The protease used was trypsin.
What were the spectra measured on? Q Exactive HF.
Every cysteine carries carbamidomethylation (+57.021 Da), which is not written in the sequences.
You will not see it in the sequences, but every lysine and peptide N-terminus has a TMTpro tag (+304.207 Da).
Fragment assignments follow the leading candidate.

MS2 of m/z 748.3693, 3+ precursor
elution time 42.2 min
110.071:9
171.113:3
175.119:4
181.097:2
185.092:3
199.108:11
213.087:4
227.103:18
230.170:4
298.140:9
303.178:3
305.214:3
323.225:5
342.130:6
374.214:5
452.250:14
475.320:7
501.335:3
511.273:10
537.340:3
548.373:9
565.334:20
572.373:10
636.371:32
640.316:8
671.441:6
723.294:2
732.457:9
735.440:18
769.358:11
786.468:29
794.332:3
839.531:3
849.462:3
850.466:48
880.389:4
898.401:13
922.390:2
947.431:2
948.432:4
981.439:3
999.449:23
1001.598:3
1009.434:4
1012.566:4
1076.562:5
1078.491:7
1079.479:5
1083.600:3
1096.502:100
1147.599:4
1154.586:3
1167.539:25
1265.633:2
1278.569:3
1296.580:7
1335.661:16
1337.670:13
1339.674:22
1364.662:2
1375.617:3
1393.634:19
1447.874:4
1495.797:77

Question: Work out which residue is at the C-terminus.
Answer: The residue is arginine (R).

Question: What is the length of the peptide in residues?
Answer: It has 17 residues.

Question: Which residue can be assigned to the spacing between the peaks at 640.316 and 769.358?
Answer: Observed difference: 129.042. Matching residue: glutamate (E). Residue mass: 129.043.

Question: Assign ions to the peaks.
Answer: y1 = 175.119 | y2 = 303.178 | y3 = 374.214 | y4 = 511.273 | y5 = 640.316 | y6 = 769.358 | y7 = 898.401 | y8 = 999.449 | y9 = 1096.502 | y10 = 1167.539 | y11 = 1296.580 | y12 = 1393.634 | b1 = 452.250 | b2 = 565.334 | b3 = 636.371 | b4 = 735.440 | b5 = 850.466 | b7 = 1076.562 | b8 = 1147.599 | y7-18 = 880.389 | y8-18 = 981.439 | y9-18 = 1078.491 | y9-17 = 1079.479 | y11-18 = 1278.569 | y12-18 = 1375.617 | b2-64 = 501.335 | b3-64 = 572.373 | b4-64 = 671.441 | b5-64 = 786.468 | b7-64 = 1012.566 | b8-64 = 1083.600 | a2 = 537.340 | internal AV = 171.113 | internal PT-18 = 181.097 | internal DP-28 = 185.092 | internal PT = 199.108 | internal DP = 213.087 | internal PE = 227.103 | internal PEA = 298.140 | internal DPE = 342.130 | internal PTEEEH = 723.294 | immonium H = 110.071 | whole tag = 305.214

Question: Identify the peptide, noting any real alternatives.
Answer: M(ox)LAVDPEAPTEEEHAQR
Match confidence: high

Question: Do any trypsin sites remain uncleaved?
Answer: Zero.

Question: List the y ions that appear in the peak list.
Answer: y1, y2, y3, y4, y5, y6, y7, y8, y9, y10, y11 and y12.

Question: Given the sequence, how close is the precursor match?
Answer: Theory gives m/z 748.3693; the error is then 0.0 ppm.

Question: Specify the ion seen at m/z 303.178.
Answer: m/z 303.178 represents y2, namely the last 2 residues (QR), charge 1+.